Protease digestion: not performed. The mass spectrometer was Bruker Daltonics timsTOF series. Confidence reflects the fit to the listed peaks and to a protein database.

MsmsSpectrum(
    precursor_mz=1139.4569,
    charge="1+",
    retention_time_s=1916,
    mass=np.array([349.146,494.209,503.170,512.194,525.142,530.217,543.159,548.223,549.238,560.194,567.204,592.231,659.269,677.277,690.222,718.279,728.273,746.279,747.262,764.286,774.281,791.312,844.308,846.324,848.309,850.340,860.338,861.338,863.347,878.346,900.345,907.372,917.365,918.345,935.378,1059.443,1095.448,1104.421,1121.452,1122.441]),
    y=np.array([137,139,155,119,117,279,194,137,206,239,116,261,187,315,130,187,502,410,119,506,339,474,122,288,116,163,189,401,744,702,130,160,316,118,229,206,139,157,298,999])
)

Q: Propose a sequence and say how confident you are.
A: FEVGDENSGW
Match probability: 0.99
Also possible: n/a

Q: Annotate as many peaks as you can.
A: {"349.146": "y3", "530.217": "b5-H2O", "548.223": "b5", "592.231": "y5", "659.269": "b6-H2O", "677.277": "b6", "690.222": "y6-NH3", "746.279": "y7-H2O", "747.262": "y7-NH3", "764.286": "y7", "774.281": "b7-NH3", "791.312": "b7", "846.324": "y8-NH3", "850.340": "a8", "860.338": "b8-H2O", "861.338": "b8-NH3", "863.347": "y8", "878.346": "b8", "907.372": "a9", "917.365": "b9-H2O", "918.345": "b9-NH3", "935.378": "b9", "1121.452": "prec-H2O", "1122.441": "prec-NH3"}

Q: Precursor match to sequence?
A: The calculated value is m/z 1139.4640, and the resulting error is -6.2 ppm.

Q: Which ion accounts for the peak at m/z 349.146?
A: The ion observed at m/z 349.146 is y3. It represents the last 3 residues (SGW), charge 1+.